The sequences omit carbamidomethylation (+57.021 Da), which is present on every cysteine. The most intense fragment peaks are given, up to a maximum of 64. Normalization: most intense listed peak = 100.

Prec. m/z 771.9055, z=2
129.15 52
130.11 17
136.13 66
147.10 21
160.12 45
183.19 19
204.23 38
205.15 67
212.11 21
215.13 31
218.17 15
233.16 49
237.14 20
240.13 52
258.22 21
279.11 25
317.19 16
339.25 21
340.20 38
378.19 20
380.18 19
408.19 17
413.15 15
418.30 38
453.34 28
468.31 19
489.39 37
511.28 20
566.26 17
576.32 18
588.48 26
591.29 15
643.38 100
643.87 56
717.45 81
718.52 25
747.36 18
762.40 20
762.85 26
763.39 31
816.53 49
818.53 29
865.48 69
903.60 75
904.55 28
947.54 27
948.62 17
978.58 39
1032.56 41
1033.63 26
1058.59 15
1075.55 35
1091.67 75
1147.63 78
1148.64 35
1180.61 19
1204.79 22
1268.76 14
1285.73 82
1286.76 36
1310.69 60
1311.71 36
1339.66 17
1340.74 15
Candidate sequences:
1) KEPLQEAATELEGK, high
PTMs: none
Monoisotopic mass: 1541.7937 Da
Error: +1.8 ppm
Intensity explained: 29%
Backbone bonds with an ion: 7 of 13
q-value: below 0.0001
Protein match: Short-chain dehydrogenase/reductase SDR (Nmar_1043, A9A3K7)
Organism: Nitrosopumilus maritimus
Precursor neutral mass: 1541.796 Da
Marked peaks:
129.15 52 y1-H2O+
130.11 17 ?
136.13 66 ?
147.10 21 y1+
160.12 45 ?
183.19 19 ?
204.23 38 y2+
205.15 67 ?
212.11 21 ?
215.13 31 ?
218.17 15 ?
233.16 49 ?
237.14 20 ?
240.13 52 b2-H2O+
258.22 21 b2+
279.11 25 ?
317.19 16 ?
339.25 21 ?
340.20 38 ?
378.19 20 ?
380.18 19 ?
408.19 17 ?
413.15 15 ?
418.30 38 ?
453.34 28 ?
468.31 19 b4+
489.39 37 ?
511.28 20 ?
566.26 17 ?
576.32 18 ?
588.48 26 ?
591.29 15 ?
643.38 100 y12++
643.87 56 ?
717.45 81 ?
718.52 25 ?
747.36 18 y7+
762.40 20 ?
762.85 26 ?
763.39 31 prec-H2O++
816.53 49 ?
818.53 29 y8+
865.48 69 ?
903.60 75 ?
904.55 28 ?
947.54 27 y9+
948.62 17 y9+ iso1
978.58 39 ?
1032.56 41 ?
1033.63 26 ?
1058.59 15 y10-NH3+
1075.55 35 y10+
1091.67 75 ?
1147.63 78 ?
1148.64 35 ?
1180.61 19 ?
1204.79 22 ?
1268.76 14 y12-NH3+
1285.73 82 y12+
1286.76 36 y12+ iso1
1310.69 60 ?
1311.71 36 ?
1339.66 17 b12+
1340.74 15 b12+ iso1

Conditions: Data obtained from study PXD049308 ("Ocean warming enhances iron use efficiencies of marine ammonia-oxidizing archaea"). Sample origin: Nitrosopumilus maritimus SCM1. Sample conditions: strain: SCM1; material: whole cells; medium: trace metal clean medium with 1 mM ammonia. Digestion protease: trypsin. Data acquired on Orbitrap Fusion. Expect fragment mass errors of up to 0.5 m/z.